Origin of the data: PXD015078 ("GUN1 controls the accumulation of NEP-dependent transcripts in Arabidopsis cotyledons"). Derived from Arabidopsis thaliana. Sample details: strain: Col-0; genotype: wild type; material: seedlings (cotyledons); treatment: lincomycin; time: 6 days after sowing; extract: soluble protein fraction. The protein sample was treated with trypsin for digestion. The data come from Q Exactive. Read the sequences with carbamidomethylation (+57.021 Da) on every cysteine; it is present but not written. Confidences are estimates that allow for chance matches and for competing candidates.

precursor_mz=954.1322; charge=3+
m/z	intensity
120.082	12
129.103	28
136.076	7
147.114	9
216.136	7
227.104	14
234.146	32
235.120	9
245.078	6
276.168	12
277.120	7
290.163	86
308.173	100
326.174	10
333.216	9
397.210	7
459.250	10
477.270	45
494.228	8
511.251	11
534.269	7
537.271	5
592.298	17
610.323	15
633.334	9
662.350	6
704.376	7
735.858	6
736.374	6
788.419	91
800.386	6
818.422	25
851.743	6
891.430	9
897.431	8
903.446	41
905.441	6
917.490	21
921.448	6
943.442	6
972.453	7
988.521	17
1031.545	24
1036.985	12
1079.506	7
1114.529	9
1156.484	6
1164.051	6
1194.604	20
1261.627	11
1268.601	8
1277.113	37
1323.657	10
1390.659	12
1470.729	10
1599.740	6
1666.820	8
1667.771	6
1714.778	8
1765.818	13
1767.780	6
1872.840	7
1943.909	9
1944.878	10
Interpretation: GIHPEVANVASADEFEYKDPVDGSVSK (99%)
Mods: none | Mass error: +6.5 ppm | Explained intensity: 88% | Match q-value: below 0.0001
Explained peaks:
147.114  y1
234.146  y2
333.216  y3
477.270  y5
592.298  y6
788.419  y8
903.446  y9
1031.545  y10
1194.604  y11
1323.657  y12
1470.729  y13
735.858  y13++
1599.740  y14
800.386  y14++
1714.778  y15
1872.840  y17
1943.909  y18
972.453  y18++
1114.529  y21++
1164.051  y22++
1277.113  y24++
851.743  y24+++
897.431  y25+++
308.173  b3
534.269  b5
633.334  b6
704.376  b7
818.422  b8
917.490  b9
459.250  b9++
988.521  b10
1261.627  b13
1390.659  b14
1036.985  b19++
129.103  y1-H2O
216.136  y2-H2O
1268.601  y24-NH3++
290.163  b3-H2O
227.104  internal PE
235.120  internal HP
245.078  internal DE
277.120  internal EF
326.174  internal PEV
397.210  internal PEVA
511.251  internal PEVAN
610.323  internal PEVANV
120.082  imm F
136.076  imm Y